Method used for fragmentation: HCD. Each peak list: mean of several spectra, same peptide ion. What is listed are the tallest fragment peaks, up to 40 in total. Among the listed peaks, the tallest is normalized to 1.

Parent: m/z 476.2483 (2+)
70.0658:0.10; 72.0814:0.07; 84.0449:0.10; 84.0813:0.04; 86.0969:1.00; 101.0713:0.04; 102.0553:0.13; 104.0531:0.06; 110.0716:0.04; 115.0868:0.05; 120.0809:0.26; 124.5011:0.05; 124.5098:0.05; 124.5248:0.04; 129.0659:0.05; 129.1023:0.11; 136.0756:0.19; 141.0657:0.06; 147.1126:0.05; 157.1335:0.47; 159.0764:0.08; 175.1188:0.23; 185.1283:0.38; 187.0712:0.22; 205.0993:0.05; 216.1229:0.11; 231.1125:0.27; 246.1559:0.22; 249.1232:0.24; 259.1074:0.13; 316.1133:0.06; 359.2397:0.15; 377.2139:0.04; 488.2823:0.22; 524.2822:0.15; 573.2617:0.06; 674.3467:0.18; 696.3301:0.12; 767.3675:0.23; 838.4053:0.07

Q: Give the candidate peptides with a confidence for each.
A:
1) LAAGDFTTR [secure]

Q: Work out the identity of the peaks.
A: 175.1188 y1, 377.2139 y3, 524.2822 y4, 696.3301 y6, 767.3675 y7, 838.4053 y8, 185.1283 b2, 157.1335 a2, 101.0713 int(AG-CO), 129.0659 int(AG), 231.1125 int(FT-H2O), 249.1232 int(FT), 86.0969 imm. L/I, 120.0809 imm. F